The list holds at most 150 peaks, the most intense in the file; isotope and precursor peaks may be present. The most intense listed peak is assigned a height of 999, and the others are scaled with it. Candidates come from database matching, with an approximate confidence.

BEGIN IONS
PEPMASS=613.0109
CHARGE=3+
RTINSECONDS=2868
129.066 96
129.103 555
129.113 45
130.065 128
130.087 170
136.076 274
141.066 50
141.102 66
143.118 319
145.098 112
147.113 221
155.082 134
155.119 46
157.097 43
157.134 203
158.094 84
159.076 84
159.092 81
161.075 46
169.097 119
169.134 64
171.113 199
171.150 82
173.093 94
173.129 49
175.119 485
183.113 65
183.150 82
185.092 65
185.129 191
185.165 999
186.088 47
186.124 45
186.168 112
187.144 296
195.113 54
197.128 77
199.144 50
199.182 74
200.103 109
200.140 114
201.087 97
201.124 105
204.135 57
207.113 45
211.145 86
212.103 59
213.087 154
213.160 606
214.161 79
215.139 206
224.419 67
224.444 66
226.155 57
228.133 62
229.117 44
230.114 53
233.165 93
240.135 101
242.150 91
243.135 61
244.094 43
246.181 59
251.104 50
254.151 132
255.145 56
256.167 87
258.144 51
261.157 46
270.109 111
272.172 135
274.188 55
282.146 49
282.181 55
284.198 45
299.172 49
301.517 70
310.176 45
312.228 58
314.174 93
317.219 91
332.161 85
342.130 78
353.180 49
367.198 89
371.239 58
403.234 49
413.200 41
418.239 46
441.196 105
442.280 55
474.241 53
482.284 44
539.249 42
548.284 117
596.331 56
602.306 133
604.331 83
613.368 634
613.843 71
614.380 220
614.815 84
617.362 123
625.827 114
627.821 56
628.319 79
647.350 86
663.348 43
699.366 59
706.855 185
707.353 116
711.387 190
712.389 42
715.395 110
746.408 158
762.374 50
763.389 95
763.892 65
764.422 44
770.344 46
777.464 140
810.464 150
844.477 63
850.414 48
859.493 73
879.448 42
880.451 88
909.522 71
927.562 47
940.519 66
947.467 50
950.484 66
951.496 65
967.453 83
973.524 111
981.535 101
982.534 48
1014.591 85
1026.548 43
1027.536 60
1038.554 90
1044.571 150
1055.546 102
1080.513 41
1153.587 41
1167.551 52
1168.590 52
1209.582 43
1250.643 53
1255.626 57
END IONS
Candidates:
#1 VLVLSASGEHADVLEAVK (99%)
Formula: C81H137N21O27
Share of listed intensity explained: 24%
Backbone bonds with an ion: 9 of 17
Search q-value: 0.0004
Source protein: Response regulator transcription factor (OGH68_09290, A0ABY6I4J2)
Neutral mass: 1836.011 Da
Peak labels: 129.103 y1-H2O; 130.087 y1-NH3; 147.113 y1; 185.165 a2; 186.168 a2 M+1; 213.160 b2; 214.161 b2 M+1; 246.181 y2; 312.228 b3; 314.174 internal-LEA; 317.219 y3; 627.821 y12 2+; 628.319 y12 2+ M+1; 706.855 y14 2+; 707.353 y14 2+ M+1; 763.389 y15 2+; 763.892 y15 2+ M+1; 844.477 y8; 981.535 y9; 982.534 y9 M+1
Likely co-fragmented peptide: GAAELFPDEVVTQAHVR (3+), giving 129.066 b2; 175.119 y1; 200.103 b3; 274.188 y2; 482.284 y4; 711.387 y6; 909.522 y8; 1250.643 y11

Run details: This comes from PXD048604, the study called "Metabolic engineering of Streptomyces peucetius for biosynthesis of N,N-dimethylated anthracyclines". This sample is of Streptomyces peucetius subsp. caesius origin. Protease used: trypsin. Setup: Q Exactive HF, HCD.